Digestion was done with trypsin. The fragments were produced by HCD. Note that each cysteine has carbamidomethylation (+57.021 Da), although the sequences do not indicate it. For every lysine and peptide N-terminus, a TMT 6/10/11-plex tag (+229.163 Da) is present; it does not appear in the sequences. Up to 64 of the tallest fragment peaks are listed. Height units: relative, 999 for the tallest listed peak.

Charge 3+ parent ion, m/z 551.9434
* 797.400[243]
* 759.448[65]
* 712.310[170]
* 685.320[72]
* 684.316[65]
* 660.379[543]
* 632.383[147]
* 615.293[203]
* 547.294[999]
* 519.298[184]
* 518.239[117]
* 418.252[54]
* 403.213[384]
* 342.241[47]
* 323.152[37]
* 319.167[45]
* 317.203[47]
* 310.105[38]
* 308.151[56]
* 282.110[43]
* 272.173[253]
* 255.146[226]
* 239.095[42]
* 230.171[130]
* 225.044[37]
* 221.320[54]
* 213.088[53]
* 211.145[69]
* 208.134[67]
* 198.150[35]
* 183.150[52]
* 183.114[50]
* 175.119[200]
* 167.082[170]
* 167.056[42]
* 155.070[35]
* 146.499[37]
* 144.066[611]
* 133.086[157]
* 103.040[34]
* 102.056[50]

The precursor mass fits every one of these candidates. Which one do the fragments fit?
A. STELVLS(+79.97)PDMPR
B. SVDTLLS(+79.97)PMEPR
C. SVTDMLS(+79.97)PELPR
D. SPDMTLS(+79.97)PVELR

A = STELVLS(+79.97)PDMPR. In terms of matched b and y ions, the counts are 11 for A, 3 for B, 3 for C and 2 for D.

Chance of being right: 99%
Labelled peaks: 175.119: y1, 272.173: y2, 403.213: y3, 518.239: y4, 615.293: y5, 308.151: y5++, 317.203: b1, 418.252: b2, 547.294: b3, 660.379: b4, 759.448: b5, 255.146: y2-NH3, 684.316: y6-H3PO4, 797.400: y7-H3PO4, 519.298: a3, 632.383: a4, 213.088: int PD, 102.056: immonium E, 230.171: intact tag